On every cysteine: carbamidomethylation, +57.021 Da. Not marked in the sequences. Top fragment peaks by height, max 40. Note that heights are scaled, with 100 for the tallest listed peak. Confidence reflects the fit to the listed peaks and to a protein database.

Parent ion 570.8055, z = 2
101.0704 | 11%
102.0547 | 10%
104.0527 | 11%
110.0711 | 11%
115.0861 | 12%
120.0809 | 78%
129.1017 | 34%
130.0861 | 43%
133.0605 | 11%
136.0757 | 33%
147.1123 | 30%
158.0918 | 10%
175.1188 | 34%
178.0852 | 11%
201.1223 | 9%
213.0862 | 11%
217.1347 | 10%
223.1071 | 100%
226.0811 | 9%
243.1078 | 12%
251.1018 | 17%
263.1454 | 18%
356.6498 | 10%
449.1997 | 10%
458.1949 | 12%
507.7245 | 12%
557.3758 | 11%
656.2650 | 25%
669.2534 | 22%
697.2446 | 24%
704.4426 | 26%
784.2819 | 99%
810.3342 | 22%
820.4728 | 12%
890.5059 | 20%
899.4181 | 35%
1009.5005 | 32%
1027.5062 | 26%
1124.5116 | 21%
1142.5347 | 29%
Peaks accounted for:
- 175.1188: y1
- 557.3758: y5
- 704.4426: y6
- 890.5059: y8
- 251.1018: b2
- 158.0918: y1-NH3
- 223.1071: a2
- 120.0809: immonium F
- 136.0757: immonium Y
Leading candidate: SYADFGVLIR
Chance of being right: 90%
Could also be: none
Formula: C53H81N13O15; Calculated mass: 1139.5975 Da; Precursor error: -0.9 ppm; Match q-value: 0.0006; Source protein: DNA 3'-5' helicase (HMPREF9195_00411, A0AA87TFN7); Observed mass: 1139.596 Da

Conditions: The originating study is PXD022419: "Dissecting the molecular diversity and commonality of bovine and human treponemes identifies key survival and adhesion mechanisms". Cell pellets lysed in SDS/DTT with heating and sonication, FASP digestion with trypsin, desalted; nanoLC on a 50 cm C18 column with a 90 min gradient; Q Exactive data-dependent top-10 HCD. Recorded for this sample: material: cell pellet. The peptides result from digestion with trypsin. Mass spectrometer used: Q Exactive.